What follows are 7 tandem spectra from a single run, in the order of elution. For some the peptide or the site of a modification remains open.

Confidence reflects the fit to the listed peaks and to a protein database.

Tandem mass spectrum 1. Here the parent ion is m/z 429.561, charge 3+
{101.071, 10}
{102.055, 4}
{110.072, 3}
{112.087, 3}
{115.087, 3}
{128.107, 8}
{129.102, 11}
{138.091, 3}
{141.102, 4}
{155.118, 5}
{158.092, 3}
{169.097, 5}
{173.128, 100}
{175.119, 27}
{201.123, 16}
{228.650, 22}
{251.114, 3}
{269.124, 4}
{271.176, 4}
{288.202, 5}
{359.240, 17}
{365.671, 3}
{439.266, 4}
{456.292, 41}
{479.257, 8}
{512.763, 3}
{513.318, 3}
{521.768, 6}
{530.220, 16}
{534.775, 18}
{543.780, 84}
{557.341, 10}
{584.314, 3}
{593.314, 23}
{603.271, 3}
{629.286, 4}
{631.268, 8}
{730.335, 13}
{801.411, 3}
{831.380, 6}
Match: TVEREDTPAIR - 99%
PTMs: none | Cleavages seen: 9 of 10 | Termini: one end was not made by the enzyme
Interpreted peaks: 102.06 imm(E), 112.09 imm(R-NH3), 141.10 internal PA-CO, 158.09 y1-NH3, 169.10 internal PA, 173.13 a2, 175.12 y1, 201.12 b2, 228.65 y4(2+), 271.18 y2-NH3, 288.20 y2, 359.24 y3, 365.67 b6(2+), 439.27 y4-NH3, 456.29 y4, 479.26 y8(2+), 530.22 internal ERED, 534.78 y9-H2O(2+), 543.78 y9(2+), 557.34 y5, 584.31 y10-H2O(2+), 593.31 y10(2+), 730.34 b6, 801.41 y7, 831.38 b7

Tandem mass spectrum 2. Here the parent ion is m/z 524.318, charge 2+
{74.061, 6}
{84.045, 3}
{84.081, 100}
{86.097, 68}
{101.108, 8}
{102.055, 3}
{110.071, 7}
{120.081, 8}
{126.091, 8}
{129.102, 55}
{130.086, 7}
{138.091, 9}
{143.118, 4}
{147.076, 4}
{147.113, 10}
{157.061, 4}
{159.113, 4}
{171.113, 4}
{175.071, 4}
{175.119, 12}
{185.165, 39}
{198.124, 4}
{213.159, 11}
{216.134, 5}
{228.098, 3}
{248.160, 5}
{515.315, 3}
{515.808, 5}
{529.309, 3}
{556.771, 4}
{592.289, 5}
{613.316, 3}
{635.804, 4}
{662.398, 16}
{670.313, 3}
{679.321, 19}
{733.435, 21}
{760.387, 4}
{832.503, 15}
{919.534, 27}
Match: KSVAGFK[+42.0106]IR - 85%
PTMs: acetylation on K7 | Cleavages seen: 5 of 8
Interpreted peaks: 84.08 imm(K-NH3), 86.10 imm(L/I), 101.11 a1, 120.08 imm(F), 126.09 imm(K(ac)-NH3), 143.12 imm(K(ac)), 175.12 y1, 198.12 b2-H2O, 216.13 b2, 515.32 parent-H2O(2+), 515.81 parent-NH3(2+), 662.40 y5, 733.44 y6, 832.50 y7, 919.53 y8

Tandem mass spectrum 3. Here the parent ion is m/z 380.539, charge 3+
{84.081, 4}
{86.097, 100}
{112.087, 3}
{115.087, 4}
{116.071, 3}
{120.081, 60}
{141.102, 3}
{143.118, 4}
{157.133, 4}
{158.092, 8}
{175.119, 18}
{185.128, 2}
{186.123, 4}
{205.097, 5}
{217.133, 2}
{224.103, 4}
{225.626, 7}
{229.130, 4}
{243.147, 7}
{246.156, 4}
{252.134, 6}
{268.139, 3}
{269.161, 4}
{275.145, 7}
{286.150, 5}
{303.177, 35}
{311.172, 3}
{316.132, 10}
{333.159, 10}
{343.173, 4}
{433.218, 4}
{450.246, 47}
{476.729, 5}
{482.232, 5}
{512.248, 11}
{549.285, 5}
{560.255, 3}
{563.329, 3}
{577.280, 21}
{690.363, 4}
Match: [+57.0215]-M[+15.9949]KPFIFGAR - 40%; else M[+15.9949]K[+57.0215]PFIFGAR - 30%
Interpreted peaks, assuming the first: 84.08 imm(K-NH3), 86.10 imm(L/I), 112.09 imm(R-NH3), 120.08 imm(F), 158.09 y1-NH3, 175.12 y1, 205.10 internal FG, 225.63 y4(2+), 229.13 y2-NH3, 246.16 y2, 269.16 b2-CH4SO, 286.15 y3-NH3, 303.18 y3, 316.13 b2-NH3, 333.16 b2, 433.22 y4-NH3, 450.25 y4, 549.29 a4, 560.26 b4-NH3, 563.33 y5, 577.28 b4, 690.36 b5

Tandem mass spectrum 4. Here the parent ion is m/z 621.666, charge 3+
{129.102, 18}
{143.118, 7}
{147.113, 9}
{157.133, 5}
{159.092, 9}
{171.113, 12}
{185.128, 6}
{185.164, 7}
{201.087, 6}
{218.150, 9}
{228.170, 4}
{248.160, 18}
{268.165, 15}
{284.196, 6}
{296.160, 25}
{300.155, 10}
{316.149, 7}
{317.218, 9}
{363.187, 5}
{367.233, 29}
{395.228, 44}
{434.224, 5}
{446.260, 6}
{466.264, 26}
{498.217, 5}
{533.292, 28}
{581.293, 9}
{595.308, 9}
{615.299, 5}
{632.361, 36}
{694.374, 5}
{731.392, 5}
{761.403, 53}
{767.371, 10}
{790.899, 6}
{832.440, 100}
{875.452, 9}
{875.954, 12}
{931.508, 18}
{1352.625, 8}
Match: LGIVKPWNSTWFAN[+0.9840]TK - 99%
PTMs: deamidation on N14 | Cleavages seen: 10 of 15
Interpreted peaks: 129.10 y1-H2O, 143.12 a2, 147.11 y1, 159.09 imm(W), 171.11 b2, 248.16 y2, 284.20 b3, 363.19 y3, 434.22 y4, 446.26 b8-NH3(2+), 581.29 y5, 767.37 y6, 875.45 y15(2+), 875.95 y15(2+) isotope, 1352.63 y11

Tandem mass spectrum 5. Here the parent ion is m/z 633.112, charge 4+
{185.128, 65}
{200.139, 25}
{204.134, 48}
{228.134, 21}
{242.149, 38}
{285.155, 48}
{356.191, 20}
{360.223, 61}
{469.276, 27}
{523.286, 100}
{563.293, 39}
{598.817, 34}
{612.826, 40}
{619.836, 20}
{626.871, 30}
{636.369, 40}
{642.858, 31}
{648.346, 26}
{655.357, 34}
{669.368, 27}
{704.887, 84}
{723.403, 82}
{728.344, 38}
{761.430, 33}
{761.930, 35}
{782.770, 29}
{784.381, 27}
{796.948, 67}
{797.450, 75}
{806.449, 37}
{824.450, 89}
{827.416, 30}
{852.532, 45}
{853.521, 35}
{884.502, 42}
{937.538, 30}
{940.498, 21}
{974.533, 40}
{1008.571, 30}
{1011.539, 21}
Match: IAGINIPDHK[+42.0106]HAVIALTSIYGVGK - 80%
Interpreted peaks: 185.13 b2, 200.14 internal IN-CO, 204.13 y2, 228.13 internal IN, 242.15 b3, 285.16 internal GIN, 356.19 internal AGIN, 360.22 y4, 469.28 b5, 523.29 y5, 619.84 b11(2+), 636.37 y6, 655.36 b12(2+), 704.89 b13(2+), 723.40 y7, 728.34 internal PDHK[+42.0106]HA, 761.43 b14(2+), 761.93 b14(2+) isotope, 796.95 b15(2+), 797.45 b15(2+) isotope, 824.45 y8, 937.54 y9, 974.53 y18(2+), 1008.57 y10

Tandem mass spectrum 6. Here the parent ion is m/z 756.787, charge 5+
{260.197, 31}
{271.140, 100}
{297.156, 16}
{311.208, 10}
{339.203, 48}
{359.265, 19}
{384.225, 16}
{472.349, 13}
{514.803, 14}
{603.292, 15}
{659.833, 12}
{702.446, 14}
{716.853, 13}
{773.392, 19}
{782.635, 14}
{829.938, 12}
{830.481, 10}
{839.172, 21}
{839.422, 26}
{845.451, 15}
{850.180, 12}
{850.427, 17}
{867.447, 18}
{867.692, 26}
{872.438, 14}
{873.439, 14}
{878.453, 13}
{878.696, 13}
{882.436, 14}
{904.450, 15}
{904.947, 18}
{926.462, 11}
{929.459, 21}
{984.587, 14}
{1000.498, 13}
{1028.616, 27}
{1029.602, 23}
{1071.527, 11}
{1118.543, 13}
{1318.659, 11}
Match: GNVINLSLGFSHPVDHQLPAGITAEC[+57.0215]PTQTEIVLK plus an aluminium ion in place of three protons (+23.958 Da), site not determined - 40%
Interpreted peaks: 260.20 y2, 271.14 b3, 339.20 internal QLP, 359.27 y3, 384.23 b4, 472.35 y4, 514.80 y9(2+), 702.45 y6, 926.46 y17(2+)

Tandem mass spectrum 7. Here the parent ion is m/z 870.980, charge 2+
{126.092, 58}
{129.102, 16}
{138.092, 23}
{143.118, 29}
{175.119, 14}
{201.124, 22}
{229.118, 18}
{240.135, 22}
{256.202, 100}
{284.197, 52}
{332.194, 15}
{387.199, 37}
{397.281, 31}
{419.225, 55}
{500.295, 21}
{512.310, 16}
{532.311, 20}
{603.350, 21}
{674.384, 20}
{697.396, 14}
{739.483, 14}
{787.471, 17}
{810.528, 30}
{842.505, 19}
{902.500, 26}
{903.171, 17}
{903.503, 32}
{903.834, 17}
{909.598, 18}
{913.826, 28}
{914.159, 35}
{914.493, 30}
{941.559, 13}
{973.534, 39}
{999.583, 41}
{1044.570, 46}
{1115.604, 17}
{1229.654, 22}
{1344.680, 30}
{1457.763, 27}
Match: K[+42.0106]LLDNAAADLAAISGQK - 99%
PTMs: acetylation on K1 | Cleavages seen: 13 of 16
Interpreted peaks: 126.09 imm(K(ac)-NH3), 129.10 y1-H2O, 143.12 a1, 201.12 internal IS, 229.12 internal LD, 256.20 a2, 284.20 b2, 332.19 y3, 397.28 b3, 419.23 y4, 512.31 b4, 532.31 y5, 603.35 y6, 674.38 y7, 697.40 b6, 787.47 y8, 902.50 y9, 973.53 y10, 1044.57 y11, 1115.60 y12, 1229.65 y13, 1344.68 y14, 1457.76 y15

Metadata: The sample: method: data-dependent acquisition. Digestion was done with trypsin. The data were collected using HCD fragmentation.